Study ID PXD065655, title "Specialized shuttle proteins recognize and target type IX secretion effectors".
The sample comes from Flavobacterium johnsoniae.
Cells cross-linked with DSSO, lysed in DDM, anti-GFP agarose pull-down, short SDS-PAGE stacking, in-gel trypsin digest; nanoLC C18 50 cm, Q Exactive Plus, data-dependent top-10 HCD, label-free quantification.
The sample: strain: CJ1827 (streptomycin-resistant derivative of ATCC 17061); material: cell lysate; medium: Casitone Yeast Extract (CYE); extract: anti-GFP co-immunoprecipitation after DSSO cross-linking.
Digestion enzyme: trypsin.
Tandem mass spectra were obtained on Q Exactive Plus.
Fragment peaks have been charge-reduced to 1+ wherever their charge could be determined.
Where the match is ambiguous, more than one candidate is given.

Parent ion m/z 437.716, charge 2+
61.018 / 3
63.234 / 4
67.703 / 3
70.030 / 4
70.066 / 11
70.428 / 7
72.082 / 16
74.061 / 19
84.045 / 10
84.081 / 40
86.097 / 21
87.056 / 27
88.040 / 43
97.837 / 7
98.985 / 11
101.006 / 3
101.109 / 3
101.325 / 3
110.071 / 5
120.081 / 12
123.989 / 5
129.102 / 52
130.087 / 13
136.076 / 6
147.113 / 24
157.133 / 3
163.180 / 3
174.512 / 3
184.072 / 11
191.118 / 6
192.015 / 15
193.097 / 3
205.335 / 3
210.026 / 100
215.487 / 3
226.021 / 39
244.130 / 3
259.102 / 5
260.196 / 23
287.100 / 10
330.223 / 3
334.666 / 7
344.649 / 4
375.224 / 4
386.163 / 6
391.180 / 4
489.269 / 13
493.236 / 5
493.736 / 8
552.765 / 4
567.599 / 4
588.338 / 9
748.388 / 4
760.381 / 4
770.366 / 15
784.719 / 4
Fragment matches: 72.082: imm. V, 84.081: imm. K-NH3, 86.097: imm. L/I, 87.056: a(1), 88.040: imm. D, 101.109: imm. K, 129.102: y(1)-H2O, 130.087: y(1)-NH3, 147.113: y(1), 259.102: a(2), 260.196: y(2), 287.100: b(2), 375.224: y(3), 386.163: b(3), 489.269: y(4), 588.338: y(5), 760.381: y(6)
Putative IDs:
1) ND(+57.02)VNDLK (confidence 75%)
2) (+57.02)-NDVNDLK (confidence 15%)
The peaks do not settle the modification site.
Neutral mass: 873.417 Da